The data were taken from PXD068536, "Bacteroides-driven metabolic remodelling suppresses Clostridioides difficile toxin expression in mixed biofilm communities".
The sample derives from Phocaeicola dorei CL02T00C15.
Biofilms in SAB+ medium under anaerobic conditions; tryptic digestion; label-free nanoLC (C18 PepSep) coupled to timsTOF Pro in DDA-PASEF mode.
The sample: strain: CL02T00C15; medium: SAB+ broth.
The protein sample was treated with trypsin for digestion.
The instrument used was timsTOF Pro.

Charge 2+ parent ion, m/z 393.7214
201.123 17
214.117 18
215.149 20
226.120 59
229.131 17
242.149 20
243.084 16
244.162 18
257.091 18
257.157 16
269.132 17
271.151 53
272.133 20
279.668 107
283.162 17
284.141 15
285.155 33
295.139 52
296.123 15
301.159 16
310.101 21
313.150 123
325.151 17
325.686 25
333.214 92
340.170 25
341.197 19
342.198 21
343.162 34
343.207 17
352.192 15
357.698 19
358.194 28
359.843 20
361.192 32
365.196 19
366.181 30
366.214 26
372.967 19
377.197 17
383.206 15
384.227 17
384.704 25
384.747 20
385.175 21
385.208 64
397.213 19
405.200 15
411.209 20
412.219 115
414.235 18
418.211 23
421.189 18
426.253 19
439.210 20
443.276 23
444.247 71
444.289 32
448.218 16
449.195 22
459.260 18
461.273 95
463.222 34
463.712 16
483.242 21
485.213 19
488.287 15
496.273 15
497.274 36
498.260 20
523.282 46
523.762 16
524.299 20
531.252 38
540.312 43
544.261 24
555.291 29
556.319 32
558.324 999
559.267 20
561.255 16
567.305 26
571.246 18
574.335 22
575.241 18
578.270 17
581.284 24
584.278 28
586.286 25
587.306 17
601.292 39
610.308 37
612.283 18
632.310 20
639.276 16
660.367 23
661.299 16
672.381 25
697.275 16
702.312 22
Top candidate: EVPQSVK
Estimated probability: 0.75
Measured neutral mass: 785.428 Da
Explained peaks:
* 201.123 = a2
* 226.120 = internal-PQ
* 271.151 = y5-NH3²⁺
* 279.668 = y5²⁺
* 295.139 = internal-PQS-H2O
* 313.150 = internal-PQS
* 333.214 = y3
* 385.208 = prec-NH3²⁺
* 412.219 = internal-VPQS
* 444.247 = y4-NH3
* 461.273 = y4
* 540.312 = y5-H2O
* 558.324 = y5